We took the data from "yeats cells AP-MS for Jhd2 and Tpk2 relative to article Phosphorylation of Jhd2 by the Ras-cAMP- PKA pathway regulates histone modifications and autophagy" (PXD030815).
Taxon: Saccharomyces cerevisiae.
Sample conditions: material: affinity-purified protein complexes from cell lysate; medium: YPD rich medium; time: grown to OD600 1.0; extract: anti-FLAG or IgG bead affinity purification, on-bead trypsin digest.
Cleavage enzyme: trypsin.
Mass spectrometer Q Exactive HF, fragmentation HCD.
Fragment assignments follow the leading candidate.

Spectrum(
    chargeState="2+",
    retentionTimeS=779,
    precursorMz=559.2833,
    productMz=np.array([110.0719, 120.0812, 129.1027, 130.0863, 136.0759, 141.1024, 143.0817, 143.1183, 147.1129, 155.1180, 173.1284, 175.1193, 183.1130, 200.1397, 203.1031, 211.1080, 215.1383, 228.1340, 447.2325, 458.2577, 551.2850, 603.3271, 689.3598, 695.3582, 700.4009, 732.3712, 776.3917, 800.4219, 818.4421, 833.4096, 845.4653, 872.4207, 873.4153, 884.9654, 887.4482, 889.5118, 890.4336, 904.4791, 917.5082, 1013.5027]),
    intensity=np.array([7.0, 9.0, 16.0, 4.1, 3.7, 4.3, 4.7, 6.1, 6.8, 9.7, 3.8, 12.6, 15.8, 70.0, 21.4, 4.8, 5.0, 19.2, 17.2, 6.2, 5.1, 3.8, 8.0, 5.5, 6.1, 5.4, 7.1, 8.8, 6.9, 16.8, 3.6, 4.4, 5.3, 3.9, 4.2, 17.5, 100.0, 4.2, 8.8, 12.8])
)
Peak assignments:
175.12: y1 +R
447.23: y4 +GTN
689.36: y6 +EI
776.39: y7 +S
833.41: y8 +G
890.43: y9 +G
228.13: b2 +NL
872.42: y9-H2O
873.42: y9-NH3
211.11: b2-NH3
200.14: a2
Best hit: NLGGSEIGTNR (99%)
Chemical formula: C44H76N16O18
Explained intensity: 55%
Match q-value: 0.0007
Residues the ladder does not order: N1-L2, E6-I7, G8-N10